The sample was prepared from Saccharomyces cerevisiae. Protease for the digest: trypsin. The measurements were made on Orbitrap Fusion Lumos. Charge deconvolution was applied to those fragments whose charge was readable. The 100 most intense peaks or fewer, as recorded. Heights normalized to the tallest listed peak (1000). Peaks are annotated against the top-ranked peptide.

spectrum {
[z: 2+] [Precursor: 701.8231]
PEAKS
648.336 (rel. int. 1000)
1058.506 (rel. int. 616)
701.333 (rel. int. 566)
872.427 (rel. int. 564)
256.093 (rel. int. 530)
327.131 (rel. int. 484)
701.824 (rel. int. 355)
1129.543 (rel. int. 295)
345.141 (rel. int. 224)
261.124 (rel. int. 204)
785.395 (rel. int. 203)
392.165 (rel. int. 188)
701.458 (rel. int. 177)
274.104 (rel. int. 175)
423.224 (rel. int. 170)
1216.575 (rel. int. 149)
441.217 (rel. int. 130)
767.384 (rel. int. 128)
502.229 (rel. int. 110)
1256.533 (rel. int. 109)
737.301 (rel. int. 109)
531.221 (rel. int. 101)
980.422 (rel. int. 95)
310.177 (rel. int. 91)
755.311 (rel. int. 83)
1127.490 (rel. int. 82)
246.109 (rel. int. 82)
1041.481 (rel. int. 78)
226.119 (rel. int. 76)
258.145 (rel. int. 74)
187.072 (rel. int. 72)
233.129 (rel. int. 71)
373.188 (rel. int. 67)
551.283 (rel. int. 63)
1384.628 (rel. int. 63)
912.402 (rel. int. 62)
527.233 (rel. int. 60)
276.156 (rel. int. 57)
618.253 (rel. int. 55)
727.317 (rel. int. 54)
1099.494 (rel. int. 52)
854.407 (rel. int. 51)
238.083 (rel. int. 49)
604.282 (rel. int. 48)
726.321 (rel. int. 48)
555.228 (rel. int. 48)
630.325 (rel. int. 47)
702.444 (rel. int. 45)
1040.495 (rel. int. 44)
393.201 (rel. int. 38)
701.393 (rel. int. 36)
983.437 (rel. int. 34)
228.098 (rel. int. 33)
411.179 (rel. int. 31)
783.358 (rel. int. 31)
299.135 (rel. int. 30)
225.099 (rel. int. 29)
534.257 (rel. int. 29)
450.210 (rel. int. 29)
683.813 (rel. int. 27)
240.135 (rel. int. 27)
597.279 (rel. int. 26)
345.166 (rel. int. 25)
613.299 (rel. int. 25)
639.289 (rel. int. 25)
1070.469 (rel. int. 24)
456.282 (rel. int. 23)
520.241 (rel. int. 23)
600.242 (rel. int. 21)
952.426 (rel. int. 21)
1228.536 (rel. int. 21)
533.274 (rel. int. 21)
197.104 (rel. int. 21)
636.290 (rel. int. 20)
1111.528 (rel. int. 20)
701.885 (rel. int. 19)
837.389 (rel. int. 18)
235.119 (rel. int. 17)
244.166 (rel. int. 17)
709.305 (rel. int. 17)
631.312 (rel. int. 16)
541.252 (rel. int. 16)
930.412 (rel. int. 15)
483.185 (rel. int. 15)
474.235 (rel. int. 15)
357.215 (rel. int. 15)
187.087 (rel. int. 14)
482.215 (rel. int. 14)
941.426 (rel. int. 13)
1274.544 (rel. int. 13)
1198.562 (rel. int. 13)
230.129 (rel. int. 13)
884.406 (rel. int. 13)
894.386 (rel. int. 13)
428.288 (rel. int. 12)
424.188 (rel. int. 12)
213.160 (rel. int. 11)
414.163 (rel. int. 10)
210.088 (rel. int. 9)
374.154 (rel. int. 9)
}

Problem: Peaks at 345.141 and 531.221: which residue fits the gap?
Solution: They sit 186.080 apart, and that matches tryptophan (W) (residue mass 186.079).

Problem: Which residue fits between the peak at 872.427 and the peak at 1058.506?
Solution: For a gap of 186.079, the match is tryptophan (W), with residue mass 186.079.

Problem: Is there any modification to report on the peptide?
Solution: No modification to report.

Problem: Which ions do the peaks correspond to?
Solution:
mz,ion
310.177,y2
872.427,y6
1058.506,y7
345.141,b3
531.221,b4
930.412,b7
1256.533,b9
1040.495,y7-18
1041.481,y7-17
327.131,b3-18
912.402,b7-18
1228.536,a9
701.824,prec^2
597.279,internal NRYY

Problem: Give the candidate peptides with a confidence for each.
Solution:
* DQTWENRYYK | strong, 95%

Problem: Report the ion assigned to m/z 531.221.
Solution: m/z 531.221 is assigned as b4, that is, the first 4 residues (DQTW), charge 1+.

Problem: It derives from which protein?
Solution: Increased recombination centers protein 6 (IRC6, P43615), residues 42 to 51.

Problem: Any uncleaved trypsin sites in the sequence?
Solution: 1, after R7.